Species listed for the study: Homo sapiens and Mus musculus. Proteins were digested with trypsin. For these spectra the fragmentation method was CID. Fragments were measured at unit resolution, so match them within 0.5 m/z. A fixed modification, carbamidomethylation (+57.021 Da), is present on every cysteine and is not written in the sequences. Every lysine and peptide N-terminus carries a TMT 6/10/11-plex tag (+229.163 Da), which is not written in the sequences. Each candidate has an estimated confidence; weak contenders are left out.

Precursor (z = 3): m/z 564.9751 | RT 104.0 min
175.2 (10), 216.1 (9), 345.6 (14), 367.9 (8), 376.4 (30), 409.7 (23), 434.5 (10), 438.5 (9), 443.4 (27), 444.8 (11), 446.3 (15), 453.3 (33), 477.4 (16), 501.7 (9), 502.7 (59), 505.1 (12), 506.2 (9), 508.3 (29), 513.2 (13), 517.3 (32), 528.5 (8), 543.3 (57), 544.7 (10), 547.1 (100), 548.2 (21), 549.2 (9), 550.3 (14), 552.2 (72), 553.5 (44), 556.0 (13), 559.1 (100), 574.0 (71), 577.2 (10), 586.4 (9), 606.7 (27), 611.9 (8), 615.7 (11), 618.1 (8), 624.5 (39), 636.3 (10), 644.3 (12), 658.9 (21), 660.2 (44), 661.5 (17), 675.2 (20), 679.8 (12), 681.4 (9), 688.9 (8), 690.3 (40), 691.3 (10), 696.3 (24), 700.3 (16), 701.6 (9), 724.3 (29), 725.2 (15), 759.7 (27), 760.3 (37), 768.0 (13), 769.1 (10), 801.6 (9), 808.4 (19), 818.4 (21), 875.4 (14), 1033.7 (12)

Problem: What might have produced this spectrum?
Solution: {"EFAIQSQITEAAR": "very high, 99%"}

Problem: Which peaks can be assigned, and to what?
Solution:
y5	547.1
b8²⁺	574.0
y9²⁺	502.7
y6	660.2
b4	690.3
b9²⁺	624.5
b12²⁺	760.3
b6²⁺	453.3
b7²⁺	517.3
b7-H2O²⁺	508.3
b11²⁺	724.3
b5	818.4
y5 iso1	548.2
y4	446.3
y8	875.4
b3	577.2
b4 iso1	691.3
y8²⁺	438.5
b10²⁺	688.9

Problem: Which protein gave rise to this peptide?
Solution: FERM domain-containing protein 4A (FRMD4A, Q9P2Q2, Homo sapiens), residues 468 to 480 (shared; other genes: 1).

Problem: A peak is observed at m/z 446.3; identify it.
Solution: m/z 446.3 is y4: the last 4 residues (EAAR), charge 1+.

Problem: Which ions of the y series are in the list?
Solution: y4, y5, y6, y8 and y9.

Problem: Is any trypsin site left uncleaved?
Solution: Missed sites: 0.